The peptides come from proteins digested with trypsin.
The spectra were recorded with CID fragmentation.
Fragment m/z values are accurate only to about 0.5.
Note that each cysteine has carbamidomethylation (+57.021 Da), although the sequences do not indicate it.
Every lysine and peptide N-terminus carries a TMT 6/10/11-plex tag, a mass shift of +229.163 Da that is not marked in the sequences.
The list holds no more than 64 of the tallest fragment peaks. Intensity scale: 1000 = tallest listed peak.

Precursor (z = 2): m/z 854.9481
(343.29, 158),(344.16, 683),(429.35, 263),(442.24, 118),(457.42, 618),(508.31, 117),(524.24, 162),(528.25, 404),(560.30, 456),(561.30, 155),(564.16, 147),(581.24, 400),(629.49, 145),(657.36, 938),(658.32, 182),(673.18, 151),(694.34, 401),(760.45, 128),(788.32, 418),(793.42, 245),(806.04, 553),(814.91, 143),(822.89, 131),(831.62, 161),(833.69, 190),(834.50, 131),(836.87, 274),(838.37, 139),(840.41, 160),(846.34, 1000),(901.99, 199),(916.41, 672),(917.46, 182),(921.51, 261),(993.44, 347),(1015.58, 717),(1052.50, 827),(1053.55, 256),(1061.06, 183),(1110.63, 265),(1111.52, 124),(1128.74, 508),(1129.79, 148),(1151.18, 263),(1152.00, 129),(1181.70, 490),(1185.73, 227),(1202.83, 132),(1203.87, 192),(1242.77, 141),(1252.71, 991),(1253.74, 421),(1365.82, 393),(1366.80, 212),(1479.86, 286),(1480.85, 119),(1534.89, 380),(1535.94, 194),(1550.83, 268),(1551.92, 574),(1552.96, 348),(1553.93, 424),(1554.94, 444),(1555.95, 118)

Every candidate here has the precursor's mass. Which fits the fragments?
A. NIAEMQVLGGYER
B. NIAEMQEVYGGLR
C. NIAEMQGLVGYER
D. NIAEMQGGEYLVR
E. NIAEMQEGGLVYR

Choice A (NIAEMQVLGGYER). Matching the b and y ions to the spectrum gives 20 for A, 13 for B, 16 for C, 13 for D and 13 for E.

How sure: very strong
Ions assigned: y4 524.24, y5 581.24, y6 694.34, y7 793.42, y8 921.51, y9 1052.50, y10 1181.70, y11 1252.71, y12 1365.82, b1 344.16, b2 457.42, b3 528.25, b4 657.36, b5 788.32, b6 916.41, b7 1015.58, b8 1128.74, b9 1185.73, b10 1242.77, b12 1534.89, y5-NH3 564.16, b8-H2O 1110.63, a2 429.35, a4 629.49, a5 760.45, parent-H2O^2+ 846.34, b4 isotope 658.32, b6 isotope 917.46, y9 isotope 1053.55, b8-H2O isotope 1111.52, b8 isotope 1129.79, y11 isotope 1253.74, y12 isotope 1366.80, b12 isotope 1535.94